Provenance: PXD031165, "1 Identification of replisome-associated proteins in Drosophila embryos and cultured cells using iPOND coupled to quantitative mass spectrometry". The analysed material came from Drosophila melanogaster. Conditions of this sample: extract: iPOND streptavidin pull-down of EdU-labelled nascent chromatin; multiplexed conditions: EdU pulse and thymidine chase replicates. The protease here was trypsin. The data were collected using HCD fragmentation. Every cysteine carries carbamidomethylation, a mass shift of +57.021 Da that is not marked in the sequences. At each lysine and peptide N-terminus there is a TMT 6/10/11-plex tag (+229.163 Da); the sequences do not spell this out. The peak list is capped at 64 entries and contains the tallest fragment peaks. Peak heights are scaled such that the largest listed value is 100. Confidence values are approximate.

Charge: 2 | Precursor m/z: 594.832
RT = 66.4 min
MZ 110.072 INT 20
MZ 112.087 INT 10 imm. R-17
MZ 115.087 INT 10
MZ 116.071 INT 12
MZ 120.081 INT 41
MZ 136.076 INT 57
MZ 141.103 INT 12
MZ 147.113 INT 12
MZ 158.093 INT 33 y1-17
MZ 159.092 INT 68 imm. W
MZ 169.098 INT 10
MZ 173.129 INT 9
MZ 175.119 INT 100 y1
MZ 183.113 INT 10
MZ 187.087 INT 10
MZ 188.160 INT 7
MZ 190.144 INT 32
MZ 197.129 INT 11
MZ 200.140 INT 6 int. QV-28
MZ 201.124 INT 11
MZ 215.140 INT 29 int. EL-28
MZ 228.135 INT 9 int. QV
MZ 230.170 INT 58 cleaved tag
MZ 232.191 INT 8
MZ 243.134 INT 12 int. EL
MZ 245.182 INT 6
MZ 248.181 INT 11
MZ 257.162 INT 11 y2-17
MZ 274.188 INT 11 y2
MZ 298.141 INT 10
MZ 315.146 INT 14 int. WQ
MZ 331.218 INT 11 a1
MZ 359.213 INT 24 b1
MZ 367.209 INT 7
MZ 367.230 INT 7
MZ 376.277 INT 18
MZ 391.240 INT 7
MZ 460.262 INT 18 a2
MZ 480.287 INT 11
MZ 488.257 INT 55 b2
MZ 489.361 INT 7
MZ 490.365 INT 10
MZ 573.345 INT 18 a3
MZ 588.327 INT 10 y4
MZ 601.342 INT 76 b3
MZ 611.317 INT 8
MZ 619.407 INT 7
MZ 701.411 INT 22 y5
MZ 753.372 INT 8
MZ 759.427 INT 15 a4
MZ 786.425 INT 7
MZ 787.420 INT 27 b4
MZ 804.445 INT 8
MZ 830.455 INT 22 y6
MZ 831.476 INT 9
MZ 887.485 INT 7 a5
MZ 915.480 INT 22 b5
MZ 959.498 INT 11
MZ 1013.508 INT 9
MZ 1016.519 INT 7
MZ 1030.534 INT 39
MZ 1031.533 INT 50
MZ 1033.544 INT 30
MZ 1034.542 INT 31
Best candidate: EELWQVR
ID confidence: 99%
Modifications: only the fixed ones
Molecular formula: C51[13C]4H86N13[15N]O15
Monoisotopic mass: 1187.6502 Da
Backbone bonds with an ion: 6 of 6
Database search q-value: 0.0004
Neutral mass: 1187.649 Da
Residues the ladder does not order: none